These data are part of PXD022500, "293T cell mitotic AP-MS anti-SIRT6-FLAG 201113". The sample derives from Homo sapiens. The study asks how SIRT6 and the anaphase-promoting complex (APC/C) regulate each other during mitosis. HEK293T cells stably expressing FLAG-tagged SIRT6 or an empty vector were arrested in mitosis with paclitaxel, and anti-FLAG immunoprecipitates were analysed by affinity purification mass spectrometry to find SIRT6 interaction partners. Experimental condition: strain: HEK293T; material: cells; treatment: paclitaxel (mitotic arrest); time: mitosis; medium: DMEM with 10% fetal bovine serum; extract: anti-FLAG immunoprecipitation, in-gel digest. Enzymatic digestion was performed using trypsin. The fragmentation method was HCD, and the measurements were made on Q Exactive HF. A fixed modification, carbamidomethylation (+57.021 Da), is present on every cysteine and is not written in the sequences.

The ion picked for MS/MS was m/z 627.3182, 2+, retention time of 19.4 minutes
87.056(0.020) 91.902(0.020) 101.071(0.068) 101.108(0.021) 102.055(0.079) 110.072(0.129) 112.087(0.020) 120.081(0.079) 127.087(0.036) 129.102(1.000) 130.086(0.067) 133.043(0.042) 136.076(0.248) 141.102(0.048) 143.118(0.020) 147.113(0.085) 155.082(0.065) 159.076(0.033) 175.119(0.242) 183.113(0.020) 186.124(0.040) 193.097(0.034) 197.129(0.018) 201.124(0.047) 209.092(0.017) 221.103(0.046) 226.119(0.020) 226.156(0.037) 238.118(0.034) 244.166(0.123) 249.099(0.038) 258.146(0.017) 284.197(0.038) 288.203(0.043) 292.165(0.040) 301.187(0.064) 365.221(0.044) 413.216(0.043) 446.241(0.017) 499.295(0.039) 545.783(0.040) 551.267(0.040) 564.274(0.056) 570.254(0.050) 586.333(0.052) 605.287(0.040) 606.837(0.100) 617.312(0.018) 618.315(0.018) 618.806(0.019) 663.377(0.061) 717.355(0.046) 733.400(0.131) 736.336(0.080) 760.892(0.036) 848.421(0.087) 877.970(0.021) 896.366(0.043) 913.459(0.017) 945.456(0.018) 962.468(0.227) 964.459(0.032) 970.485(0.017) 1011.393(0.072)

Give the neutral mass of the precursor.
1252.622 Da, i.e. (m/z − 1.00728) × 2.

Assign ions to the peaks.
* 87.056 = N immonium
* 101.108 = K immonium
* 112.087 = R-NH3 immonium
* 120.081 = F immonium
* 136.076 = Y immonium
* 175.119 = y1
* 288.203 = y2
* 292.165 = b2
* 499.295 = y4
* 545.783 = y9²⁺
* 586.333 = y5
* 618.315 = prec-H2O²⁺
* 618.806 = prec-NH3²⁺
* 733.400 = y6
* 848.421 = y7
* 945.456 = y8-NH3
* 962.468 = y8

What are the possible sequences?
YKNDFSPNLR (firm, 99%)

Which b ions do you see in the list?
b2.

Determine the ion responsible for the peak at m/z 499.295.
Ion y4 is the peak at m/z 499.295: the last 4 residues (PNLR), charge 1+.

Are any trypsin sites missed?
The chain stayed uncut after K2, which makes 1.

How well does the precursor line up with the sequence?
Calc. m/z 627.3173, error +1.4 ppm.